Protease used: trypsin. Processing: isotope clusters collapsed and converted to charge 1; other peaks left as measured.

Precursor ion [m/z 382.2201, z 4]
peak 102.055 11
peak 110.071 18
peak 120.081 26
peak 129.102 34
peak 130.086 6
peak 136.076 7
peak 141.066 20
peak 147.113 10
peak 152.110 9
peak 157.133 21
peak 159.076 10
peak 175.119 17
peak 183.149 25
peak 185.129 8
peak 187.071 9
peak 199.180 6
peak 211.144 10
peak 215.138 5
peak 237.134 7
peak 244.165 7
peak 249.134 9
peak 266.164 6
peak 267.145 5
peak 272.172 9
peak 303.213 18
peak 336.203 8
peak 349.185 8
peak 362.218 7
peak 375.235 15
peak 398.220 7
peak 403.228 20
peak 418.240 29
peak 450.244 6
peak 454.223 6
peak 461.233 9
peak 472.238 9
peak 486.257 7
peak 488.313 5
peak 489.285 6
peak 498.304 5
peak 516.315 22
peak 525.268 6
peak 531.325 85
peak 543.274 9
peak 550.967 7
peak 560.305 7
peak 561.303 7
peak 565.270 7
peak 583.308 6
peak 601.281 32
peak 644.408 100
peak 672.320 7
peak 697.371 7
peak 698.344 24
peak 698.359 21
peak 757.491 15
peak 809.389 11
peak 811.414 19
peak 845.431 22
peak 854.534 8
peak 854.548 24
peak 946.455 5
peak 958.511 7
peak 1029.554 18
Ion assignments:
y5	644.41
y4	531.33
y1-H2O	129.10
y3	418.24
y7	854.55
y2	303.21
y6	757.49
imm. E	102.06
y1	147.11
a2	159.08
b2	187.07
b5	543.27
y2 2+	152.11
internal-DDKL	472.24
b6	672.32
internal-DKLE	486.26
y1-NH3	130.09
y4 2+	266.16
b5-H2O	525.27
internal-ILDR	498.30
Match: ADDKLEPIILDRK, 0.99
PTMs: none; Monoisotopic mass: 1524.8512 Da; Precursor error: +0.1 ppm; Matched intensity: 44%; Cleavages seen: 9 of 12; Observed mass: 1524.851 Da; Order taken from the database: A1-D2, D3-L5